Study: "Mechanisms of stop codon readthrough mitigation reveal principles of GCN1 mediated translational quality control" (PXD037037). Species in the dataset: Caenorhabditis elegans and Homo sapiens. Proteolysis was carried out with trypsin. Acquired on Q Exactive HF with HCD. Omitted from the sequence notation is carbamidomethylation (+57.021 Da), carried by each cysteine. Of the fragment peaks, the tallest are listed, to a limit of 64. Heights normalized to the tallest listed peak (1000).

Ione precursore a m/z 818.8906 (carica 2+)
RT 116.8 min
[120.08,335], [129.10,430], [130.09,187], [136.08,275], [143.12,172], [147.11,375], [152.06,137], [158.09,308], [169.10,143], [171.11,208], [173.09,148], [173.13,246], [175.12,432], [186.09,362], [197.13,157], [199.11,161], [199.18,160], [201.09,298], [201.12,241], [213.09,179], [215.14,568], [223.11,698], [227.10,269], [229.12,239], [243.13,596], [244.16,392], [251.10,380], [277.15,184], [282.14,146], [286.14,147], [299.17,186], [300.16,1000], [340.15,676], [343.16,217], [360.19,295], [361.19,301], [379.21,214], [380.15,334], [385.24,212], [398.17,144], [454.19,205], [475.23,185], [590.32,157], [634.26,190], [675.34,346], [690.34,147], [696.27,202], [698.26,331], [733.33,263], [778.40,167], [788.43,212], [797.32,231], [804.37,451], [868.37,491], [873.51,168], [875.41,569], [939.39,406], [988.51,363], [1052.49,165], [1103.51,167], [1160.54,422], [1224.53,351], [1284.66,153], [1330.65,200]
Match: IEGLGDLAAVEM[Oxidation]CSR
Confidence: 99%
Other possibilities: n/a
Mods: oxidation on M12; Calculated monoisotopic mass: 1635.7596 Da; Precursor mass error: +4.3 ppm; Source protein: Leucine--tRNA ligase (lars-1, Q09996); Location: 435-449; Protein's organism: Caenorhabditis elegans
Ion assignments:
158.09: y1-NH3
175.12: y1
215.14: a2
243.13: b2
282.14: b3-H2O
286.14: internal LGD
300.16: b3
343.16: internal GLGD
634.26: y5-CH4SO
698.26: y5
733.33: y6-CH4SO
797.32: y6
804.37: y7-CH4SO
868.37: y7
875.41: y8-CH4SO
939.39: y8
1052.49: y9
1103.51: y10-CH4SO
1160.54: y11-CH4SO
1224.53: y11
1330.65: y13-CH4SO